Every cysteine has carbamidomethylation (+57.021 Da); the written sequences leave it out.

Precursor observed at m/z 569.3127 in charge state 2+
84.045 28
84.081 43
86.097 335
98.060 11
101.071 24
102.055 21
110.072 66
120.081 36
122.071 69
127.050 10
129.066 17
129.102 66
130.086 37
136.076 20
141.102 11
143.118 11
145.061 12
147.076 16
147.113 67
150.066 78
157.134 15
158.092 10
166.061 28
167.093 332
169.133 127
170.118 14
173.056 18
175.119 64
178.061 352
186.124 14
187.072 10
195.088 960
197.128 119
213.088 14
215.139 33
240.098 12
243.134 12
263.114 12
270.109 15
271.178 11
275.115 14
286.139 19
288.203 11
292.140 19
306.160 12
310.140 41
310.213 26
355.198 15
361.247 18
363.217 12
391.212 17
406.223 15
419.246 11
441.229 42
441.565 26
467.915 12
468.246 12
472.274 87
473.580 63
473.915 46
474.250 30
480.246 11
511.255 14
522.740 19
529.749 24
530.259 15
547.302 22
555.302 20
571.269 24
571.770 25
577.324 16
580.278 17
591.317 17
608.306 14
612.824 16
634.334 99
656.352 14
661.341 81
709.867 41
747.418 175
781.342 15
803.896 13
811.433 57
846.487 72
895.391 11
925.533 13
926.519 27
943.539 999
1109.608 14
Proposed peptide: GHPVISQMLR
Estimated confidence: 0.99
Modifications: none
Chemical formula: C49H84N16O13S
Theoretical neutral mass: 1136.6124 Da
Mass error: -1.4 ppm
Explained intensity: 66%
Cleavages seen: 8 of 9
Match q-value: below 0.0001
Measured neutral mass: 1136.611 Da
Order not shown by the fragments: G1-H2
Marked peaks: 943.539 y8 | 195.088 b2 | 86.097 L/I immonium | 167.093 a2 | 747.418 y6 | 169.133 int. PV-CO | 197.128 int. PV | 634.334 y5 | 472.274 y8^2+ | 846.487 y7 | 110.072 H immonium | 175.119 y1 | 84.045 Q-NH3 immonium | 926.519 y8-NH3 | 310.213 int. PVI | 101.071 Q immonium | 547.302 y4 | 292.140 b3 | 391.212 b4 | 925.533 y8-H2O | 363.217 a4 | 271.178 y2-NH3 | 288.203 y2 | 419.246 y3 | 158.092 y1-NH3

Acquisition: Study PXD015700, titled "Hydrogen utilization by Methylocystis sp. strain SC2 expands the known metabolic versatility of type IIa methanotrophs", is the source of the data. In terms of species, the sample is from Methylocystis hydrogenophila. Sample conditions: strain: SC2; material: cells. The peptides come from proteins digested with trypsin. For these measurements the instrument was Q Exactive.